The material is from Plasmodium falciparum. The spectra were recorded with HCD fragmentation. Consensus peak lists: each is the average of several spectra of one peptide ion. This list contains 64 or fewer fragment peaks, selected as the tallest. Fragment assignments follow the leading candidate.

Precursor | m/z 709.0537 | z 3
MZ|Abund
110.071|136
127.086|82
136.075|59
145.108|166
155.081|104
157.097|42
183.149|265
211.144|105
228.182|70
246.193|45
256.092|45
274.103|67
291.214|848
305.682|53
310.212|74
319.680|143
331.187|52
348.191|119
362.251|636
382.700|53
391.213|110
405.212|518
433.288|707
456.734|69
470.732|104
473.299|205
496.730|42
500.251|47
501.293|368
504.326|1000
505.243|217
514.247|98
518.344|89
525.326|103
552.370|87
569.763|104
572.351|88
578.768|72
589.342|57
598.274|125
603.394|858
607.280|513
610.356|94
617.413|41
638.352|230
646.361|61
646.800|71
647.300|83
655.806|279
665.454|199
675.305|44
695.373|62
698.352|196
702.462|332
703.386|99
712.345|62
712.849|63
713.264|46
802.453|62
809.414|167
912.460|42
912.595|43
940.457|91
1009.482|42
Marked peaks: 110.071: imm(H), 127.086: internal GP-CO, 145.108: whole tag, 155.081: internal GP, 183.149: internal PI-CO, 211.144: internal PI, 256.092: internal SEG-H2O, 274.103: internal SEG, 291.214: y1, 310.212: internal PIV, 319.680: b4++, 331.187: b1, 348.191: b5++, 362.251: y2, 405.212: b6++, 433.288: y3, 470.732: b7++, 473.299: a3, 501.293: b3, 504.326: y4, 505.243: b8-H2O++, 514.247: b8++, 569.763: b9-H2O++, 578.768: b9++, 598.274: b10-H2O++, 603.394: y5, 607.280: b10++, 610.356: a4, 638.352: b4, 646.800: b11-H2O++, 647.300: b11-H2O++ iso1, 655.806: b11++, 695.373: b5, 702.462: y6, 712.345: b12++, 712.849: b12++ iso1, 809.414: b6, 912.460: a7, 912.595: y8, 940.457: b7, 1009.482: b8-H2O
Top hit: (itraq4)-WGIHGNMSEGPIVVAAAK(itraq4)
Conf.: 0.99
Runners-up: none
Mods: an iTRAQ 4-plex tag on the N-terminus and an iTRAQ 4-plex tag on K18; Formula: C90[13C]6H153N25[15N]2O25S; Calculated mass: 2124.1394 Da; From protein: P-type sodium-transporting ATPase4 (ATP4, A0A143ZZK9); Residues: 569-586; Organism: Plasmodium falciparum; Order not shown by the fragments: G2-I3